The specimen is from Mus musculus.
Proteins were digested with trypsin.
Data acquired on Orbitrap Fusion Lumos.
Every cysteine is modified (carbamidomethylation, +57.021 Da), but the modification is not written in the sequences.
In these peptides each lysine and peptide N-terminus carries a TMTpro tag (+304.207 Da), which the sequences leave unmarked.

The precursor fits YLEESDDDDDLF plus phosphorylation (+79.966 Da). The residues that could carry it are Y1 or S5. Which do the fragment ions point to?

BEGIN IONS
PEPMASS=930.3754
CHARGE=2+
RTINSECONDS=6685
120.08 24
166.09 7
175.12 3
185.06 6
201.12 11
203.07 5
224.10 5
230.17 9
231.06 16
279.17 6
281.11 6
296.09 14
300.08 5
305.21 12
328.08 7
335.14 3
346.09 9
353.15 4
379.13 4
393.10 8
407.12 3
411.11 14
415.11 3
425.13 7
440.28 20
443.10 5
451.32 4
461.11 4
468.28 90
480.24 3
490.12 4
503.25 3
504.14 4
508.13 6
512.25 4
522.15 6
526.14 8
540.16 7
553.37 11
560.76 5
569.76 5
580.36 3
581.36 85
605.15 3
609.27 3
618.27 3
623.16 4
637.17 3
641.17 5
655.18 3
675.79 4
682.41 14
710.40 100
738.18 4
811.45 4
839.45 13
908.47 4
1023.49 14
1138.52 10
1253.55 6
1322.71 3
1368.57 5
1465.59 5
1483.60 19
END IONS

YLEES(+79.97)DDDDDLF, with S5 as the site. For b1 at 468.28, b2 at 581.36 and b3 at 710.40, S5 gives a match and placement on Y1 gives none.

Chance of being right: 0.99
Fragment ions:
m/z 120.08: immonium F
m/z 166.09: y1
m/z 203.07: internal-DD-CO
m/z 231.06: internal-DD
m/z 279.17: y2
m/z 305.21: whole tag
m/z 346.09: internal-DDD
m/z 440.28: a1
m/z 461.11: internal-DDDD
m/z 468.28: b1
m/z 553.37: a2
m/z 581.36: b2
m/z 682.41: a3
m/z 710.40: b3
m/z 811.45: a4
m/z 839.45: b4
m/z 908.47: b5-H3PO4
m/z 1023.49: b6-H3PO4
m/z 1138.52: b7-H3PO4
m/z 1253.55: b8-H3PO4
m/z 1368.57: b9-H3PO4
m/z 1483.60: b10-H3PO4